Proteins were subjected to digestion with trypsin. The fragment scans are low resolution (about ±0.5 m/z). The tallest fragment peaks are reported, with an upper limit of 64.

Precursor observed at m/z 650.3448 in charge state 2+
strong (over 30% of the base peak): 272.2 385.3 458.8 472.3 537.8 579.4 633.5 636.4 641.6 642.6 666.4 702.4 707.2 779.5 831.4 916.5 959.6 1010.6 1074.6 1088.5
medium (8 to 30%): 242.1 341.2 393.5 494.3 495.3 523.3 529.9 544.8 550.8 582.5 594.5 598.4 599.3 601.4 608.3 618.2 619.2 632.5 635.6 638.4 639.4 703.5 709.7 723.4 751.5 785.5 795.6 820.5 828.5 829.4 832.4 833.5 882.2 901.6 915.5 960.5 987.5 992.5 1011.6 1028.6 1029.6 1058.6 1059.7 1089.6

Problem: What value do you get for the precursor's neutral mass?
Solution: The neutral mass is 1298.675 Da, from (m/z − 1.00728) × 2.

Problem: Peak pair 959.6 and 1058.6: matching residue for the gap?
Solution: A residue mass of 99.1, that of valine (V), matches the observed gap of 99.0.

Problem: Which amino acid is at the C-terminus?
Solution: Arginine, symbol R.

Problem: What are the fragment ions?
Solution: 242.1 b3; 272.2 y2; 341.2 b4; 385.3 y3; 472.3 y4; 529.9 y9(2+); 579.4 y10(2+); 598.4 b6; 601.4 y5; 641.6 precursor-18(2+); 702.4 y6; 703.5 y6 iso1; 828.5 b8; 831.4 y7; 915.5 b9; 959.6 y8; 960.5 y8 iso1; 1010.6 b10-18; 1011.6 b10-18 iso1; 1028.6 b10; 1058.6 y9; 1059.7 y9 iso1

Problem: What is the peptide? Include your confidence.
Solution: AAVVQETESLPR, probability 99%